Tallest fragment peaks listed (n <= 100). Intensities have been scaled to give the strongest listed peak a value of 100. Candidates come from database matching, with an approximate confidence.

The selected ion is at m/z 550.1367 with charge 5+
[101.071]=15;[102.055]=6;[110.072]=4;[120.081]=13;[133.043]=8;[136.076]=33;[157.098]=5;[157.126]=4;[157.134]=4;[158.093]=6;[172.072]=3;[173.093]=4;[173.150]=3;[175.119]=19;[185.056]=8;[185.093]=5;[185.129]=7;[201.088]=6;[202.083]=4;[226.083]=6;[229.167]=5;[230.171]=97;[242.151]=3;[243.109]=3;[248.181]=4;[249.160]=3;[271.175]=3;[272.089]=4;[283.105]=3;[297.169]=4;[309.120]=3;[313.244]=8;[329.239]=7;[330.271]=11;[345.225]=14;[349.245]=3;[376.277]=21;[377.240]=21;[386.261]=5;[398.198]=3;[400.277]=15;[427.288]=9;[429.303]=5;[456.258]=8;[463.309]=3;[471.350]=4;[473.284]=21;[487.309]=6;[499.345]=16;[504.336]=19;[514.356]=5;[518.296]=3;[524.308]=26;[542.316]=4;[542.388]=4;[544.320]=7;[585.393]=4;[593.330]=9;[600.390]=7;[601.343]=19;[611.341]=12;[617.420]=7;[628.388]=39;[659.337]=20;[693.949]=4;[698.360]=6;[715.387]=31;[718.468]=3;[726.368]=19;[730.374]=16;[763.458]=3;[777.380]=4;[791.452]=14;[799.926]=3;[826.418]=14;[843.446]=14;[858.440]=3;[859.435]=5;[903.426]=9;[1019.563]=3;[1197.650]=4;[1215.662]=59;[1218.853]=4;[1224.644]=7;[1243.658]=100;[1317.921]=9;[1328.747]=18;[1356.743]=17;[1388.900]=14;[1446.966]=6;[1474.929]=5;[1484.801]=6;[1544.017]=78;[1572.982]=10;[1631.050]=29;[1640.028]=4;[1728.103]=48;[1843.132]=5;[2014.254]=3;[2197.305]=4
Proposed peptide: (tmt)-VAVEYLDPSPEVQK(tmt)K(tmt)K(tmt) (prob. 99%)
Modifications: a TMT 6/10/11-plex tag on the N-terminus, a TMT 6/10/11-plex tag on K14, a TMT 6/10/11-plex tag on K15 and a TMT 6/10/11-plex tag on K16; Molecular formula: C115[13C]16H216N24[15N]4O34; Calculated mass: 2745.6452 Da; Error: +0.7 ppm; Intensity explained: 37%; Bonds covered: 13 of 15; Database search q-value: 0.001; Species: Homo sapiens; Order not shown by the fragments: Q13-K15
Identified fragments:
Q immonium	101.071
E immonium	102.055
Y immonium	136.076
cleaved tag	230.171
b(1)	329.239
y(1)	376.277
b(2)	400.277
a(3)	471.350
b(3)	499.345
internal-VQK(tmt)	585.393
a(4)	600.390
b(4)	628.388
a(5)	763.458
b(5)	791.452
b(7)	1019.563
y(4)	1218.853
y(5)	1317.921
y(6)	1446.966
y(7)	1544.017
y(8)	1631.050
y(9)	1728.103
y(10)	1843.132

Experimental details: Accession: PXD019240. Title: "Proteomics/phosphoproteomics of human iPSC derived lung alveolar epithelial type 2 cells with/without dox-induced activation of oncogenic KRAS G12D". Species sampled: Homo sapiens. Recorded for this sample: strain: iPSC line with NKX2-1 GFP and SFTPC tdTomato reporters; material: iPSC-derived alveolar epithelial type 2 cells; genotype: doxycycline-inducible KRAS G12D in AAVS1; extract: whole proteome; tmt mix: doxycycline vs vehicle. Digestion enzyme: trypsin. Instrument for these spectra: Q Exactive HF-X. Note that fragments of known charge are reported as if singly charged.